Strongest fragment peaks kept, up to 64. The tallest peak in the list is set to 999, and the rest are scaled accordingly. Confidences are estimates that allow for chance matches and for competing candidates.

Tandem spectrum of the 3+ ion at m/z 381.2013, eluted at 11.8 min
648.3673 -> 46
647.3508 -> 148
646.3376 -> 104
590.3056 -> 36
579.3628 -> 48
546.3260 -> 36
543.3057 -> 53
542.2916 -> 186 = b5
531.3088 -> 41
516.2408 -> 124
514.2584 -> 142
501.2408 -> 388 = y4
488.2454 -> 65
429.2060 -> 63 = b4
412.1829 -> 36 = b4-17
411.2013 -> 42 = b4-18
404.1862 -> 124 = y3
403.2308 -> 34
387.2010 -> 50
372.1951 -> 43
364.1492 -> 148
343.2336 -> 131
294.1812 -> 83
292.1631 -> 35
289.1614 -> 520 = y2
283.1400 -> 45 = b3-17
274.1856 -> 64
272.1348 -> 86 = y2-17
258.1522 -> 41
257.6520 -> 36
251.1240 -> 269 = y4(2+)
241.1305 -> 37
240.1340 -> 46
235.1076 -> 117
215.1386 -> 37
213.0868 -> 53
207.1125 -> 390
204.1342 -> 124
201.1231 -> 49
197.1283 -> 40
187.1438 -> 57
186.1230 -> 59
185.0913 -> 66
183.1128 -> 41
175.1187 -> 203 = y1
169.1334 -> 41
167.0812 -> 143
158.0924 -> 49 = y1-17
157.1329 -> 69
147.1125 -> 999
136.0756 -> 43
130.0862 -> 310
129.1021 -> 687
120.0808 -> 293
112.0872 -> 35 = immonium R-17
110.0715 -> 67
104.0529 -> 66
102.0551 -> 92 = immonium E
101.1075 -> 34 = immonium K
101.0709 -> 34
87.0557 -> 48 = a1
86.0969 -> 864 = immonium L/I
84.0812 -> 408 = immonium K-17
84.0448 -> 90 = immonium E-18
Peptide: NGKELVPDNR
How sure: 90%
Next best: none in contention
Mods: none
Formula: C47H80N16O17
From protein: Myosin-binding protein C, cardiac-type (Mybpc3, P56741)
Organism: Rattus norvegicus
Stretches of unproven order: N1-E4

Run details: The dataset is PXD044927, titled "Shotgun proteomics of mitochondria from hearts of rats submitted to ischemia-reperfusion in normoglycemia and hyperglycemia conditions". The sample derives from Rattus norvegicus. Conditions of this sample: material: cardiac mitochondria; treatment: ex vivo ischemia-reperfusion; medium: hyperglycemic Krebs-Henseleit buffer. Enzyme used for proteolysis: trypsin. Note that the instrument was Q Exactive HF.